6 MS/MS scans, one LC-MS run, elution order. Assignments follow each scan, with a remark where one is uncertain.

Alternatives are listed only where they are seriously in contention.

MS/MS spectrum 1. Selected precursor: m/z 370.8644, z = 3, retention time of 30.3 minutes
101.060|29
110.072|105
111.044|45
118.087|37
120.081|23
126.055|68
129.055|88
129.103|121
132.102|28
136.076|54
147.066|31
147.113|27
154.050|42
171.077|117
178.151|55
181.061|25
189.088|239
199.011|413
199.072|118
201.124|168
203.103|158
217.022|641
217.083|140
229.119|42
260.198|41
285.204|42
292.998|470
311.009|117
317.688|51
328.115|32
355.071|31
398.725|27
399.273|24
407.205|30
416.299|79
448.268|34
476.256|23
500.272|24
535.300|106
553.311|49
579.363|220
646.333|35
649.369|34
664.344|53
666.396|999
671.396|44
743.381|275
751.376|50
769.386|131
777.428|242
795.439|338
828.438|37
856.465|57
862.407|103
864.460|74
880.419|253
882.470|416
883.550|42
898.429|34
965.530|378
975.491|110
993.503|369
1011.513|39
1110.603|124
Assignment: VESESYRKI
Match probability: 0.99
Lower-ranked matches: none in contention
Source protein: Enolase-phosphatase E1 (ENOPH1, Q9UHY7); Residues: 188-196
Marked peaks:
- 132.10: y1
- 260.20: y2
- 416.30: y3
- 579.36: y4
- 666.40: y5
- 795.44: y6
- 882.47: y7
- 1011.51: y8
- 229.12: b2
- 399.27: y3-17
- 649.37: y5-17
- 777.43: y6-18
- 864.46: y7-18
- 993.50: y8-18
- 201.12: a2
- 407.21: int SYR
- 448.27: int YRK
- 535.30: int SYRK
- 136.08: imm(Y)

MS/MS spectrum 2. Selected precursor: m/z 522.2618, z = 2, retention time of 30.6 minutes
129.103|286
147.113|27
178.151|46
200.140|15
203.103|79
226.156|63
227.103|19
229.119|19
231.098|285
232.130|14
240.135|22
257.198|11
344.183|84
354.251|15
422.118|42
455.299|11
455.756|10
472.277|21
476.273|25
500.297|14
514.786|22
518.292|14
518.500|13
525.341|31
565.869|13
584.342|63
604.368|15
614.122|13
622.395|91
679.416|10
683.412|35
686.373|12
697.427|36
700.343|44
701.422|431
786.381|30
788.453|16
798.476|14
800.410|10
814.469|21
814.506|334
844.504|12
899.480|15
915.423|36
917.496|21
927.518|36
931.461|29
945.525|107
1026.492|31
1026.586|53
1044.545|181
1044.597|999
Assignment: KEAAYHPEV
Match probability: 0.70
Lower-ranked matches: other (prob. 0.30)
Marked peaks:
- 344.18: y3
- 786.38: y7
- 915.42: y8
- 700.34: b6
- 229.12: y2-18
- 240.14: b2-18
Looks chimeric with: TELPKKTEV, charge 2, m/z 522.80; its peaks: b2 231.10, y4 476.27, y5 604.37, b6 697.43, y6 701.42, b7 798.48, y7 814.51, b8 927.52

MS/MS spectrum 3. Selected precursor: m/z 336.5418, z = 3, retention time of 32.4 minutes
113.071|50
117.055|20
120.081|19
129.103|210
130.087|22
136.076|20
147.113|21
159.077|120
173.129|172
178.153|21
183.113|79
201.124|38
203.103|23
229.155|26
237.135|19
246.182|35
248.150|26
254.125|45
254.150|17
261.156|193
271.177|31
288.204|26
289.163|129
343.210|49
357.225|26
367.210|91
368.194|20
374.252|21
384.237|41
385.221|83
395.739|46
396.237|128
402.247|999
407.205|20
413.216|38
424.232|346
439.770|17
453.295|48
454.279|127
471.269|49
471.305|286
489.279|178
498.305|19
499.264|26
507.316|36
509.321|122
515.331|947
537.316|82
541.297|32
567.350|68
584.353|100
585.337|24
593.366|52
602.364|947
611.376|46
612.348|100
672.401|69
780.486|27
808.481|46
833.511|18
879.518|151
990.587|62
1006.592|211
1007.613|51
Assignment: [-17.0265]-QVRGLPRAK
Match probability: 0.99
Lower-ranked matches: none in contention
Source protein: Histone acetyltransferase KAT2A (KAT2A, Q92830); Residues: 93-101
Marked peaks:
- 147.11: y1
- 374.25: y3
- 471.31: y4
- 367.21: b3
- 424.23: b4
- 537.32: b5
- 395.74: b7(2+)
- 129.10: y1-18
- 130.09: y1-17
- 201.12: y2-17
- 357.23: y3-17
- 453.30: y4-18
- 454.28: y4-17
- 780.49: y7-17
- 407.21: b4-17
- 183.11: a2
- 396.24: a4
- 509.32: a5
- 1007.61: prec

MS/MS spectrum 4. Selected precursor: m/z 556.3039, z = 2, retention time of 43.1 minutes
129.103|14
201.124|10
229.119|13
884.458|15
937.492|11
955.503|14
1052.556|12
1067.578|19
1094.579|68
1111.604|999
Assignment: RLGNTFTFR
Match probability: 0.85
Lower-ranked matches: other (prob. 0.15)
Source protein: Kinesin-like protein KIF1A (KIF1A, Q12756); Residues: 995-1003
Marked peaks:
- 955.50: y8
- 937.49: b8
- 1111.60: prec

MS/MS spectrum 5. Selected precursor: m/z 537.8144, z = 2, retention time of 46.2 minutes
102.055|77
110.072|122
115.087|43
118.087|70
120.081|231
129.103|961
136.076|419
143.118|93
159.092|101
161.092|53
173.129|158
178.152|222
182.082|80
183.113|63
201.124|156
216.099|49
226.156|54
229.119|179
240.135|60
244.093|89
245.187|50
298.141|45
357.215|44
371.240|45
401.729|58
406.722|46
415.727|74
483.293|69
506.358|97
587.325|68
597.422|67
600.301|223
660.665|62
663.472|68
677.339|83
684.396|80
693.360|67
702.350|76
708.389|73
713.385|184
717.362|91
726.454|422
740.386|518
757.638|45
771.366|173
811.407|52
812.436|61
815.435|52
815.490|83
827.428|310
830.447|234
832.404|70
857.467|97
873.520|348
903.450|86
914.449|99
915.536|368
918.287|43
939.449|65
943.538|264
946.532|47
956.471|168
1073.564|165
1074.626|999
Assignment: unknown

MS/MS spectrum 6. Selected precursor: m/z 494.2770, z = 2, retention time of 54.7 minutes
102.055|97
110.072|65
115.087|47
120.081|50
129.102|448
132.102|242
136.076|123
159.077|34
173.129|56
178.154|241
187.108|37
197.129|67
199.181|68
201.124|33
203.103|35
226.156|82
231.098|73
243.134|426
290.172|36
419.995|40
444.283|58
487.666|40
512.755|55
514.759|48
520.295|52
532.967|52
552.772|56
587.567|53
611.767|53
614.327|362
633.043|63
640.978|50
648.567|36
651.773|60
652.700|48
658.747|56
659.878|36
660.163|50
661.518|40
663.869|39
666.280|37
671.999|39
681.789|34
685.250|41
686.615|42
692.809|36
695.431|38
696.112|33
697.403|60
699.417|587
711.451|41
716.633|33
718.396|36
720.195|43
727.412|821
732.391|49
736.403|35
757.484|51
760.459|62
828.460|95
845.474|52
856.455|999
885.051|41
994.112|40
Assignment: AAIRDSIEL
Match probability: 0.95
Lower-ranked matches: none in contention
Source protein: Centrosomal protein of 126 kDa (CEP126, Q9P2H0); Residues: 607-615
Marked peaks:
- 132.10: y1
- 732.39: y6
- 845.47: y7
- 614.33: b6
- 727.41: b7
- 856.46: b8
- 243.13: y2-18
- 115.09: a2
- 699.42: a7
- 828.46: a8
- 173.13: int SI-28
- 201.12: int SI
- 102.06: imm(E)

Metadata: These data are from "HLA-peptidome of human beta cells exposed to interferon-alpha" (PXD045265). Species sampled: Homo sapiens. Immunopeptidomics of the human ECN90 beta-cell line, resting or exposed to interferon-alpha, to see how the cytokine changes the HLA class I peptide repertoire. Only interferon-alpha-treated runs are present in this subset, with biological replicates split into odd and even HPLC fractions. Conditions of this sample: strain: ECN90 beta-cell line; material: pancreatic beta cells; treatment: interferon-alpha; fraction: even HPLC fractions pool. Protease treatment was omitted before the peptides were measured. The experiment used Q Exactive HF as its mass spectrometer.